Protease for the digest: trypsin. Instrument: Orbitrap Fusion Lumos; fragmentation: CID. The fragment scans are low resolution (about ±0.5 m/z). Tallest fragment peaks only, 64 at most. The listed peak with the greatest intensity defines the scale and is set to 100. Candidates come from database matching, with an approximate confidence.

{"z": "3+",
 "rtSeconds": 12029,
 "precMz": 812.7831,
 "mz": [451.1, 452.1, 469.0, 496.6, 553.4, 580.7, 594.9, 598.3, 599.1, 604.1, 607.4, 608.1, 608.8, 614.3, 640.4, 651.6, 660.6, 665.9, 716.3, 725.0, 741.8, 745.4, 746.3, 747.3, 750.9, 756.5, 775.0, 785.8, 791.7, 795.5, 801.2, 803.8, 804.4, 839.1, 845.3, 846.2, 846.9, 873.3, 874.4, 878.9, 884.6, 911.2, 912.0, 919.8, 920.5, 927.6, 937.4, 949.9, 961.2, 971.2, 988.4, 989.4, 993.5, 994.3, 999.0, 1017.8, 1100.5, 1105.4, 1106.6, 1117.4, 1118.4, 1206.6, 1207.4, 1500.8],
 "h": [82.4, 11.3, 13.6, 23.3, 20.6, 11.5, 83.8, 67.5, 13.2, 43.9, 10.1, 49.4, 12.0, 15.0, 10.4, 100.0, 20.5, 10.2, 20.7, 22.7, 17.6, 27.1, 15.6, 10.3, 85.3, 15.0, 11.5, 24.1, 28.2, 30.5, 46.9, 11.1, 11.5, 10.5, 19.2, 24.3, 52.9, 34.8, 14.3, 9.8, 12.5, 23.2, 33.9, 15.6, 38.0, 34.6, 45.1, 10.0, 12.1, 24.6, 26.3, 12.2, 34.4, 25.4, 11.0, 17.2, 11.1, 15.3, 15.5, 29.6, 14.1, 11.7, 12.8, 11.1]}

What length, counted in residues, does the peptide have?
15 residues long.

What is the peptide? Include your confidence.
{"(tmtpro)-NIAIEFLTLENEM(ox)FK(tmtpro)": "99%"}

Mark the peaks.
mz,ion
451.1,y(1)+
452.1,y(1)+ isotope
553.4,b(7)++
594.9,b(8)-H2O++
598.3,y(2)+
599.1,y(2)+ isotope
604.1,b(8)++
651.6,b(9)-H2O++
660.6,b(9)++
725.0,b(10)++
745.4,y(3)+
746.3,y(3)+ isotope
845.3,b(5)+
846.9,b(12)++
874.4,y(4)+
919.8,b(13)++
988.4,y(5)+
989.4,y(5)+ isotope
993.5,b(14)++
1105.4,b(7)+
1117.4,y(6)+
1118.4,y(6)+ isotope
1206.6,b(8)+

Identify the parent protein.
Structural maintenance of chromosomes protein 4 (Smc4, Q8CG47), residues 301 to 315.

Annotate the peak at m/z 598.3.
It is y(2)+ at m/z 598.3: the last 2 residues (FK), charge 1+.